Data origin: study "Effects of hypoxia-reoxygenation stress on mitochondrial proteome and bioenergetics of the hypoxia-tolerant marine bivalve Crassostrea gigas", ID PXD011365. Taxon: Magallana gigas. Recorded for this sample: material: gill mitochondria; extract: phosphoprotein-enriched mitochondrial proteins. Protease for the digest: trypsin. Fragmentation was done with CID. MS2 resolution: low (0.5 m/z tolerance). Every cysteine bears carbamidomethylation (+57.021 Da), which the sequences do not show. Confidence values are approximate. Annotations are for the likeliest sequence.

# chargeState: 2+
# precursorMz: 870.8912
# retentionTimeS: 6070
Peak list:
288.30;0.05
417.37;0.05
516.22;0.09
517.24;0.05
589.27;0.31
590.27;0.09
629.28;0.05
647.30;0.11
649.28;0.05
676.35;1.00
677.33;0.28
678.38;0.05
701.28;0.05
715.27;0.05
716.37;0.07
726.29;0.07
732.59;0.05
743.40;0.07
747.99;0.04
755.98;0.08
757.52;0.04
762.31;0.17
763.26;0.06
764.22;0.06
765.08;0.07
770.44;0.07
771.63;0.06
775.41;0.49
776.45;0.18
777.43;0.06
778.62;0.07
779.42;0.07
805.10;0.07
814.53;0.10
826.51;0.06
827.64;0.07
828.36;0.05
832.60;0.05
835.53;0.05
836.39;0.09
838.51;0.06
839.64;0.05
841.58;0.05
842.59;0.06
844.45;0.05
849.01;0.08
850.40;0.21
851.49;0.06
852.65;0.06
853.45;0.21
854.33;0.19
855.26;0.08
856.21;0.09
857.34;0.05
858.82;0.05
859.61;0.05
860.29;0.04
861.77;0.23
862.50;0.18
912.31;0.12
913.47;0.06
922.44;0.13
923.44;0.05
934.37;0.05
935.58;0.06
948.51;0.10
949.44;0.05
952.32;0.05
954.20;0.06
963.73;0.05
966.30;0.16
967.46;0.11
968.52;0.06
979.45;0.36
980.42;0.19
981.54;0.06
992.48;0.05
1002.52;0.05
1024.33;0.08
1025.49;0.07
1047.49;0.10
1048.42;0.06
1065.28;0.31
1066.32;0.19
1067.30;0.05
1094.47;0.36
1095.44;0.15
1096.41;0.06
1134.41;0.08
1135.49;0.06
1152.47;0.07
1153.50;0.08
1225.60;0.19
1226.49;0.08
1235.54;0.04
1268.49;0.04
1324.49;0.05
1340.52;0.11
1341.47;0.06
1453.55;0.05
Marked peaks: y(2) at 288.30, y(3) at 417.37, b(5) at 516.22, y(5) at 589.27, y(5) M+1 at 590.27, b(6)-18 at 629.28, b(6) at 647.30, y(6) at 676.35, y(6) M+1 at 677.33, b(7) at 762.31, b(7) M+1 at 763.26, y(7) at 775.41, y(7) M+1 at 776.45, y(15)(2+) at 814.53, prec-18(2+) at 861.77, y(8) at 922.44, y(8) M+1 at 923.44, b(9) at 966.30, b(9) M+1 at 967.46, y(9) at 979.45, y(9) M+1 at 980.42, b(10)-18 at 1047.49, b(10)-18 M+1 at 1048.42, b(10) at 1065.28, b(10) M+1 at 1066.32, y(10) at 1094.47, y(10) M+1 at 1095.44, b(11)-18 at 1134.41, b(11)-18 M+1 at 1135.49, b(11) at 1152.47, y(11) at 1225.60, y(11) M+1 at 1226.49, b(13) at 1324.49, y(12) at 1340.52, y(12) M+1 at 1341.47, b(14) at 1453.55
Candidate peptides:
1. IADTDMDGFVSGDEIR - high
Share of listed intensity explained: 58%
Neutral mass: 1739.768 Da
Order taken from the database: A2-T4, G12-D13, I15-R16